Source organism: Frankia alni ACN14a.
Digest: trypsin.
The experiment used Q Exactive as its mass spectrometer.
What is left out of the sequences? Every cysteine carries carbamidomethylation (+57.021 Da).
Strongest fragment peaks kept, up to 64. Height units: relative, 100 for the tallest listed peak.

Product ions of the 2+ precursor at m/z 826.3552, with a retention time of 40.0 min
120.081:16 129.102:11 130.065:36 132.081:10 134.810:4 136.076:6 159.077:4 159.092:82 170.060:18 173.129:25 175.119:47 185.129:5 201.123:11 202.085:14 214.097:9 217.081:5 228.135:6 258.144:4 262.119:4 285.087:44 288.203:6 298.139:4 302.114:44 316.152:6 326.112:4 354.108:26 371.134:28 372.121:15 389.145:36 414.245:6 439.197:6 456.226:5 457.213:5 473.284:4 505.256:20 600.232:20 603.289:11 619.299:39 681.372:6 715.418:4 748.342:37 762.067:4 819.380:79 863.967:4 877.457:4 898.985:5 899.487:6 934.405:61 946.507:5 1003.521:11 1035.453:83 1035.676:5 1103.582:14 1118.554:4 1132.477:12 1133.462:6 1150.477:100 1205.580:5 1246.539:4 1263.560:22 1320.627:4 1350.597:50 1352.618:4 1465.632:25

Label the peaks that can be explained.
159.092 immonium W
173.129 SL-CO internal
175.119 y1
201.123 SL internal
217.081 DT internal
288.203 y2
298.139 DSL-H2O internal
302.114 b2
316.152 DSL internal
371.134 b3-H2O
389.145 b3
505.256 y4
619.299 y5
748.342 y6
819.380 y7
934.405 y8
1035.453 y9
1132.477 y10-H2O
1133.462 y10-NH3
1150.477 y10
1246.539 y11-NH3
1263.560 y11
1350.597 y12
1465.632 y13

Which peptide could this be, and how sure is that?
- WDSLDTDAENGCIR: high, 99%

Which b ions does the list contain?
b2 and b3.

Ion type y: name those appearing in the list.
y1, y2, y4, y5, y6, y7, y8, y9, y10, y11, y12 and y13.